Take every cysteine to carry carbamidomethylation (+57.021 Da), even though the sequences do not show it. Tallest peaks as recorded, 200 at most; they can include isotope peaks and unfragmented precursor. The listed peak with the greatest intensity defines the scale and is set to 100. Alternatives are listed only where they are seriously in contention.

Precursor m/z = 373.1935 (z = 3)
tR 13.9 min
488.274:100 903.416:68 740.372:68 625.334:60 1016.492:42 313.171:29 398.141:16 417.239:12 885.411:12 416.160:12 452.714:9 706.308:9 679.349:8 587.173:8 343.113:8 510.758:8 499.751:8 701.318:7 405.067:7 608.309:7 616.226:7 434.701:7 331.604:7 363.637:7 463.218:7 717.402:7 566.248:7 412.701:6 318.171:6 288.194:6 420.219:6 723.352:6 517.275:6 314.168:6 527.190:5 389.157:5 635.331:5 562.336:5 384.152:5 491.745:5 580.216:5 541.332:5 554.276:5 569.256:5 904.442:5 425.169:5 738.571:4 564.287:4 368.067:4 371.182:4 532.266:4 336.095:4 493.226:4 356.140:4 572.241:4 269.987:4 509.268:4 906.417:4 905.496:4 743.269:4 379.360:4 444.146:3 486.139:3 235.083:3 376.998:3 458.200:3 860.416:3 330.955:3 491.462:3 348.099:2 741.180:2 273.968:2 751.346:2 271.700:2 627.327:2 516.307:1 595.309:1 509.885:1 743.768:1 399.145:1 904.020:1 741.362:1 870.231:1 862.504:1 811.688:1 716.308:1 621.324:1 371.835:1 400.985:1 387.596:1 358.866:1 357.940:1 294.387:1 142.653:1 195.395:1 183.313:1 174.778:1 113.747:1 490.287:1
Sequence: TLYDHAELR
Estimated probability: 99%
Matched intensity: 58%; Taxon: Periconia digitata; Observed mass: 1116.559 Da
Annotated peaks:
288.194 → y2
313.171 → y5++
314.168 → AEL internal
417.239 → y3
463.218 → b8-H2O++
488.274 → y4
493.226 → b4
499.751 → y8-H2O++
608.309 → y5-NH3
625.334 → y5
701.318 → b6
723.352 → y6-NH3
740.372 → y6
885.411 → y7-H2O
903.416 → y7
1016.492 → y8

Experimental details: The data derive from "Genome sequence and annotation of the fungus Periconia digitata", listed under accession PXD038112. Source organism: Periconia digitata. Conditions of this sample: strain: Y3 (CNCM I-4278); material: mycelium. Proteins were cut into peptides with trypsin. Analysis was carried out on timsTOF Pro.